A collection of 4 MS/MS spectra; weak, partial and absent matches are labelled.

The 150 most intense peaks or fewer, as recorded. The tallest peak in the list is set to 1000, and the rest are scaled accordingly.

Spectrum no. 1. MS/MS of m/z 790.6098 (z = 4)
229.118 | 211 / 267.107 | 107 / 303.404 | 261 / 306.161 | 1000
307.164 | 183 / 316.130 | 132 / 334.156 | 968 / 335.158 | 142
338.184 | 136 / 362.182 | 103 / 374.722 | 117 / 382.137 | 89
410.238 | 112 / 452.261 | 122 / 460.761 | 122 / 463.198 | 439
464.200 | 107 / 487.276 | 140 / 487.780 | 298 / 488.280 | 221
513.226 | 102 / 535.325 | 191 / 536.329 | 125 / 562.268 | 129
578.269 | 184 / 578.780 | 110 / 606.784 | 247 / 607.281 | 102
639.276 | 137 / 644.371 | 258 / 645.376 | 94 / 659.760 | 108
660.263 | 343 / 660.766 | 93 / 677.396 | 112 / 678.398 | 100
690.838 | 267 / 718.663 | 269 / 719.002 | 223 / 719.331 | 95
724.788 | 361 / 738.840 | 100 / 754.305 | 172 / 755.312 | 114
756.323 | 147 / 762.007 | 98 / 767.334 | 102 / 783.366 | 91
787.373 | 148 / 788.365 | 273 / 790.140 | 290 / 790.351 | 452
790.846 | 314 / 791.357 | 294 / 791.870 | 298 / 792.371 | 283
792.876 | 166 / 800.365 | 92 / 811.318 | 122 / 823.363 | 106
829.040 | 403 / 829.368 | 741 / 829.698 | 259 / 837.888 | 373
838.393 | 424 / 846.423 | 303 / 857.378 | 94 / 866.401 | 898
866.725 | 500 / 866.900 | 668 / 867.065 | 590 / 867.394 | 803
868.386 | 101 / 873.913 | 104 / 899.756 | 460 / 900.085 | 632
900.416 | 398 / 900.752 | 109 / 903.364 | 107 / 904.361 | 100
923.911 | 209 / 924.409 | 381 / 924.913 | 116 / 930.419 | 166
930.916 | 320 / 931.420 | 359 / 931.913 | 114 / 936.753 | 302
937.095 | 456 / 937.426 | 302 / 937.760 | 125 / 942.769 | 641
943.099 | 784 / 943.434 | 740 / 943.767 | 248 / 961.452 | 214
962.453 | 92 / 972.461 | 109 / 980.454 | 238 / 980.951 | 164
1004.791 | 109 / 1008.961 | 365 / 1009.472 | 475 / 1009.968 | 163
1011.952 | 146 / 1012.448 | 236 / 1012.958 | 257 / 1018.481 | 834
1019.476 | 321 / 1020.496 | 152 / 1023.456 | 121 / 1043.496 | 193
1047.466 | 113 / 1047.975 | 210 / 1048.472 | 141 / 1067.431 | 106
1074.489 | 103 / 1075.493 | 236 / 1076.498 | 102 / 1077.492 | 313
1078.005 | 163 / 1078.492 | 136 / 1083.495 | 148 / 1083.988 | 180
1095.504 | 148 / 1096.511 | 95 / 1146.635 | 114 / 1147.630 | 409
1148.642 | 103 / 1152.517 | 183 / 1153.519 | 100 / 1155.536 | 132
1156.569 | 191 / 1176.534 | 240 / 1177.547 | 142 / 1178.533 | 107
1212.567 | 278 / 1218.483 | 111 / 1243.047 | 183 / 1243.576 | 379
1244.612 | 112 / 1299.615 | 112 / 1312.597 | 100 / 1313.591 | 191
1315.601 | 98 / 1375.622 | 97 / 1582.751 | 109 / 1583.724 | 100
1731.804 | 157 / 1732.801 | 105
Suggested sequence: FWEVISDEHGIDPTGTYH[Carbamidomethyl]GDSDLQLDR
Posterior probability: 70%
Precursor neutral mass: 3158.410 Da
Ion assignments: 644.371: y5, 846.423: y7, 961.452: y8, 1018.481: y9, 1212.567: y10, 606.784: y10^2+, 1375.622: y11, 738.840: y12^2+, 1731.804: y15, 866.401: y15^2+, 923.911: y16^2+, 980.454: y17^2+, 1008.961: y18^2+, 1077.492: y19^2+, 718.663: y19^3+, 1243.047: y22^2+, 829.040: y22^3+, 866.725: y23^3+, 899.756: y24^3+, 942.769: y25^3+, 1004.791: y26^3+, 334.156: b2, 463.198: b3, 562.268: b4, 1313.591: b11, 857.378: y15-18^2+, 306.161: a2, 229.118: EV internal, 267.107: EH internal, 316.130: WE internal, 382.137: DEH internal, 307.164: a2 iso1, 335.158: b2 iso1, 464.200: b3 iso1, 607.281: y10^2+ iso1, 645.376: y5 iso1, 719.002: y19^3+ iso1, 719.331: y19^3+ iso2, 829.368: y22^3+ iso1, 829.698: y22^3+ iso2, 866.900: y15^2+ iso1, 867.065: y23^3+ iso1, 867.394: y23^3+ iso2, 900.085: y24^3+ iso1, 900.416: y24^3+ iso2, 900.752: y24^3+ iso3, 924.409: y16^2+ iso1, 924.913: y16^2+ iso2, 943.099: y25^3+ iso1, 943.434: y25^3+ iso2, 943.767: y25^3+ iso3, 962.453: y8 iso1, 980.951: y17^2+ iso1, 1019.476: y9 iso1, 1732.801: y15 iso1

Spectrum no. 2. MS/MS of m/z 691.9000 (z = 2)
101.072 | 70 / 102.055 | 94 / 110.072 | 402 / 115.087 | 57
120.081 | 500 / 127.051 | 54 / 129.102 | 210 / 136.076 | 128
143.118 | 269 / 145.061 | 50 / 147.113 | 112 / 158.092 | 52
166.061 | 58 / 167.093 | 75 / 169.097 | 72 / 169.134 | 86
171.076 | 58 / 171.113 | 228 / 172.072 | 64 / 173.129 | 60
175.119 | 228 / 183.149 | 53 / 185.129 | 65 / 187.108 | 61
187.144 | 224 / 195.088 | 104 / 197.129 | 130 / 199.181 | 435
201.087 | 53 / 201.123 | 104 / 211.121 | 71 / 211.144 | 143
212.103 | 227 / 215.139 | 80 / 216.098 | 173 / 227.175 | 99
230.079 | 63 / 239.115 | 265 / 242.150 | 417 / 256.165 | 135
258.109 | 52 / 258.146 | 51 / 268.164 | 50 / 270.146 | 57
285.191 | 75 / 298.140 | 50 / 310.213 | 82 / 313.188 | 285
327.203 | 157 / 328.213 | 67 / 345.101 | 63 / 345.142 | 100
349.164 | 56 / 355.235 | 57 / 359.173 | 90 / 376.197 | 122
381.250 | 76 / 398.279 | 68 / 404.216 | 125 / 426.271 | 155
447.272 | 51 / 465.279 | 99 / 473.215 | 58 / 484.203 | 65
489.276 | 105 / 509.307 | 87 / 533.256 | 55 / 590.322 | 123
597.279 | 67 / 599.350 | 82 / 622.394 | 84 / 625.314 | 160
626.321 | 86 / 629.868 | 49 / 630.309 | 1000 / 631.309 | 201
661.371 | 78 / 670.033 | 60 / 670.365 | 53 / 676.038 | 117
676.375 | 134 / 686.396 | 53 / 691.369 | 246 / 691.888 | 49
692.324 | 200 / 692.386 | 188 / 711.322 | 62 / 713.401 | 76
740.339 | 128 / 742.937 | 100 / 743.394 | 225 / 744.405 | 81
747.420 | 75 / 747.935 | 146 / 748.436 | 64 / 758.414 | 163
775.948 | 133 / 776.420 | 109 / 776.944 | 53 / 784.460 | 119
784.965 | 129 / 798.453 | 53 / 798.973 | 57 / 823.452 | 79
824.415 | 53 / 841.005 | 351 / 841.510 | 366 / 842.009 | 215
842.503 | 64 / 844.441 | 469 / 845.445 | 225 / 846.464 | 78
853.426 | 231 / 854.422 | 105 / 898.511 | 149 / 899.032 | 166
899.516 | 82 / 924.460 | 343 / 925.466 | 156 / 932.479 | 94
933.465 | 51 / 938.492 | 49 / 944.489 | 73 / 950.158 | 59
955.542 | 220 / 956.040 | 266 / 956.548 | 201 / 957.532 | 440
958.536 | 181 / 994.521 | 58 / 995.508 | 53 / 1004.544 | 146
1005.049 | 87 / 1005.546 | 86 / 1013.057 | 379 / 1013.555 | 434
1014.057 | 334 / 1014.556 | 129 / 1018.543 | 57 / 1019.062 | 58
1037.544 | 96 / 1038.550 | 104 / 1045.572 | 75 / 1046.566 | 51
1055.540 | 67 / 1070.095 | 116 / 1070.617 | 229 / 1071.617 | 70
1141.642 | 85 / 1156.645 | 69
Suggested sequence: AVAALLTIPEAE[Carbamidomethyl]K
Posterior probability: 70%
Precursor neutral mass: 1381.785 Da
Ion assignments: 147.113: y1, 404.216: y3, 533.256: y4, 630.309: y5, 743.394: y6, 844.441: y7, 957.532: y8, 1070.617: y9, 1141.642: y10, 171.113: b2, 242.150: b3, 313.188: b4, 426.271: b5, 129.102: y1-18, 622.394: b7-18, 143.118: a2, 285.191: a4, 398.279: a5, 256.165: AAL internal, 298.140: PEA internal, 355.235: VAAL internal, 484.203: PEAE[Carbamidomethyl] internal, 102.055: Imm-E, 631.309: y5 iso1, 744.405: y6 iso1, 845.445: y7 iso1, 958.536: y8 iso1, 1071.617: y9 iso1

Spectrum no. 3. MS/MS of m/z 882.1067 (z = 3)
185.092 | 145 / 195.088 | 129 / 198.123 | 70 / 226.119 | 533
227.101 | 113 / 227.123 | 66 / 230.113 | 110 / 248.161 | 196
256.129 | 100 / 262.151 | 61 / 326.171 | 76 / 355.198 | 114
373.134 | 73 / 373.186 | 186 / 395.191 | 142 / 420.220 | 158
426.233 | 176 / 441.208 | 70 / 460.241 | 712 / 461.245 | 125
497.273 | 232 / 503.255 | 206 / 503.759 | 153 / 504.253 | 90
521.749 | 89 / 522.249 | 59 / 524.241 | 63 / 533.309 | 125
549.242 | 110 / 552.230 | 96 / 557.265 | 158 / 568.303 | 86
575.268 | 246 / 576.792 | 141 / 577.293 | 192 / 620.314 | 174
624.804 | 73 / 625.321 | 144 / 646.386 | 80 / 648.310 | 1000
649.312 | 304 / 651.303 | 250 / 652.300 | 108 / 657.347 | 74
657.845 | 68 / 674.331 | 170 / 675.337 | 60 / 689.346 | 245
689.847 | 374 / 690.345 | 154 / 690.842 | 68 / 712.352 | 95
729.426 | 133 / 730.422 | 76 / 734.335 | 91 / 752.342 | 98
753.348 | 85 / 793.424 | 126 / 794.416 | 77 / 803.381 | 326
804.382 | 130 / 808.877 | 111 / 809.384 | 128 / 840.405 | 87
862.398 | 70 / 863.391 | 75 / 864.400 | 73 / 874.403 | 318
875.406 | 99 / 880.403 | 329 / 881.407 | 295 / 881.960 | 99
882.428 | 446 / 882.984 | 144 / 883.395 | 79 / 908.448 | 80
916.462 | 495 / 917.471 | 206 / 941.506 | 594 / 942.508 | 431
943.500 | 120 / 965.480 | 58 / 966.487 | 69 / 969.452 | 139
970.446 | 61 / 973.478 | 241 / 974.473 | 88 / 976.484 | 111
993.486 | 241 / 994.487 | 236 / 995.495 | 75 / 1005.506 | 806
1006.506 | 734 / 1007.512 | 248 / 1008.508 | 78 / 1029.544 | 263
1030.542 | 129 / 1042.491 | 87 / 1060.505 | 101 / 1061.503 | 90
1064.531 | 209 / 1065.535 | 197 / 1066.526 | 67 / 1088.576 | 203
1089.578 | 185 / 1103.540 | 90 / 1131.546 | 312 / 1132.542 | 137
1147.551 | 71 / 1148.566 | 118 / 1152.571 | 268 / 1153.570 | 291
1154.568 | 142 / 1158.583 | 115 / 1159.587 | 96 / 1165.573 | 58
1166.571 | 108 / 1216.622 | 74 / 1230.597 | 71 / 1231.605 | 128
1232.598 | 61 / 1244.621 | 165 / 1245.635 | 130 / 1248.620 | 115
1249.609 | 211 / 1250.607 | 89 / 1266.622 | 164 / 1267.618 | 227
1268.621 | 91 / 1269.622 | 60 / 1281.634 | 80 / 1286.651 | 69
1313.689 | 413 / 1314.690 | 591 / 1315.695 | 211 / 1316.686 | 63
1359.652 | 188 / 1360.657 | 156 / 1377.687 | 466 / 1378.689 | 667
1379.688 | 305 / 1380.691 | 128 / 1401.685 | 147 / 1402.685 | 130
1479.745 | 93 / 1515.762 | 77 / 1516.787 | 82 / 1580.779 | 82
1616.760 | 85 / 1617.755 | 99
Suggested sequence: GHNGWVTQIATTPQFPDM[Oxidation]ILSASR at M+1
Posterior probability: 90%
Formula: C116H179N33O36S; Calculated mass: 2642.2911 Da; Precursor neutral mass: 2643.298 Da (M+1 peak)
Ion assignments: 262.151: y2, 420.220: y4, 533.309: y5, 646.386: y6, 793.424: y7, 908.448: y8, 1005.506: y9, 503.255: y9^2+, 1152.571: y10, 576.792: y10^2+, 1377.687: y12, 689.346: y12^2+, 195.088: b2, 552.230: b5, 651.303: b6, 752.342: b7, 880.403: b8, 993.486: b9, 1064.531: b10, 1165.573: b11, 1266.622: b12, 729.426: y7-64, 941.506: y9-64, 1088.576: y10-64, 1313.689: y12-64, 657.347: y12-64^2+, 734.335: b7-18, 862.398: b8-18, 863.391: b8-17, 1147.551: b11-18, 1148.566: b11-17, 1248.620: b12-18, 1249.609: b12-17, 624.804: b12-18^2+, 1103.540: b20-18^2+, 524.241: a5, 373.186: PQF internal, 461.245: M[Oxidation]ILS internal, 503.759: y9^2+ iso1, 577.293: y10^2+ iso1, 657.845: y12-64^2+ iso1, 689.847: y12^2+ iso1, 690.345: y12^2+ iso2, 690.842: y12^2+ iso3, 753.348: b7 iso1, 864.400: b8-17 iso1, 881.407: b8 iso1, 942.508: y9-64 iso1, 994.487: b9 iso1, 995.495: b9 iso2, 1006.506: y9 iso1, 1007.512: y9 iso2, 1008.508: y9 iso3, 1065.535: b10 iso1, 1089.578: y10-64 iso1, 1153.570: y10 iso1, 1154.568: y10 iso2, 1166.571: b11 iso1, 1250.607: b12-17 iso1, 1267.618: b12 iso1, 1268.621: b12 iso2, 1269.622: b12 iso3, 1314.690: y12-64 iso1, 1315.695: y12-64 iso2, 1378.689: y12 iso1, 1379.688: y12 iso2, 1380.691: y12 iso3

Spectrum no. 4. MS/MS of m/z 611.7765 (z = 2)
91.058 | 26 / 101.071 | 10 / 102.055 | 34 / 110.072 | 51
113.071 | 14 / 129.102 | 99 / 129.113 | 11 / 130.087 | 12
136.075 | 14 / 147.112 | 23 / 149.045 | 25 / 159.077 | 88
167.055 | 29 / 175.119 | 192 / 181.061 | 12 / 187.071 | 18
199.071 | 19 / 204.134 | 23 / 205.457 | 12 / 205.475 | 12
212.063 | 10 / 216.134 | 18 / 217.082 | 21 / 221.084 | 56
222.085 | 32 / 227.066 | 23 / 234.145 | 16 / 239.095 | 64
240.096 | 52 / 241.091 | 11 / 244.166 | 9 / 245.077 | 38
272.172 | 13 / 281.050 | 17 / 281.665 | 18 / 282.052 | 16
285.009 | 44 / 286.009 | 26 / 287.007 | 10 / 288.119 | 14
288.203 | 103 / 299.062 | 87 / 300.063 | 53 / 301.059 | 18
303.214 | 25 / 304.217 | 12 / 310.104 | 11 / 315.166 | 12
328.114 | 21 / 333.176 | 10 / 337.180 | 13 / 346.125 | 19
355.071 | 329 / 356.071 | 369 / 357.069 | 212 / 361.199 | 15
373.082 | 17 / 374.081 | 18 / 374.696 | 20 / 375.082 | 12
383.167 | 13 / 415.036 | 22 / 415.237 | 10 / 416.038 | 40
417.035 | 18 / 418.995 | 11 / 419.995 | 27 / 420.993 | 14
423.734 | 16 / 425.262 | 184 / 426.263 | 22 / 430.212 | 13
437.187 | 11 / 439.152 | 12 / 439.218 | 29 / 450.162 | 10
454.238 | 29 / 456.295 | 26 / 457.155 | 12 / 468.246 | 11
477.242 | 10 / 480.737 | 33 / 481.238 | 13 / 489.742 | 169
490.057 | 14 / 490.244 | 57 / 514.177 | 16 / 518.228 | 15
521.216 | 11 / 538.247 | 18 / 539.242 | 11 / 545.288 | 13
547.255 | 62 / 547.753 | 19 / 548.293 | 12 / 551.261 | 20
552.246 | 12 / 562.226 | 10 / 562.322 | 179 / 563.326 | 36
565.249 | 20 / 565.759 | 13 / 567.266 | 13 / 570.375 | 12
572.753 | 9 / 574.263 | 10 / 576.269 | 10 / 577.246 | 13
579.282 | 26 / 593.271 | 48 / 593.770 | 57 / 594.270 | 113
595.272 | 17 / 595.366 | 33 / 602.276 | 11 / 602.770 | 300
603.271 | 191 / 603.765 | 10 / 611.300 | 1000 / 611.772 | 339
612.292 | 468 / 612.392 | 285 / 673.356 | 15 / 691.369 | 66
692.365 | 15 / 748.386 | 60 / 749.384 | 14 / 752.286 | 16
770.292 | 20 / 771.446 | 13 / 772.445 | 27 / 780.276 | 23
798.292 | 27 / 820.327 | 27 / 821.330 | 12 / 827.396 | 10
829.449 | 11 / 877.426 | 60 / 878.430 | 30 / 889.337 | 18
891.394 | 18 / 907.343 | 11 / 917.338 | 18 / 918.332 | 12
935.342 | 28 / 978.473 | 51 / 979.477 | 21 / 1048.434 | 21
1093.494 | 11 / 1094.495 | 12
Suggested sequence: EDTEE[Carbamidomethyl]HHLR
Posterior probability: 45%
Close rivals: EDTE[Carbamidomethyl]EHHLR (confidence 30%)
The doubt is over which residue is modified.
Precursor neutral mass: 1221.538 Da
Ion assignments, assuming the first: 175.119: y1, 288.203: y2, 425.262: y3, 562.322: y4, 281.665: y4^2+, 748.386: y5, 374.696: y5^2+, 877.426: y6, 439.218: y6^2+, 978.473: y7, 489.742: y7^2+, 1093.494: y8, 547.255: y8^2+, 245.077: b2, 346.125: b3, 798.292: b6, 935.342: b7, 1048.434: b8, 430.212: y6-18^2+, 480.737: y7-18^2+, 538.247: y8-18^2+, 227.066: b2-18, 328.114: b3-18, 457.155: b4-18, 780.276: b6-18, 917.338: b7-18, 102.055: a1, 217.082: a2, 770.292: a6, 602.770: prec-18^2+, 611.772: prec^2+, 110.072: Imm-H, 129.113: Imm-R, 426.263: y3 iso1, 481.238: y7-18^2+ iso1, 490.244: y7^2+ iso1, 547.753: y8^2+ iso1, 563.326: y4 iso1, 603.271: prec-18^2+ iso1, 749.384: y5 iso1, 878.430: y6 iso1, 979.477: y7 iso1, 1094.495: y8 iso1

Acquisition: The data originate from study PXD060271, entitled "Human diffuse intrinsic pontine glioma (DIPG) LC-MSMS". Sample from Homo sapiens. Enzyme used for proteolysis: trypsin. MS instrument: Q Exactive HF | fragmentation: HCD.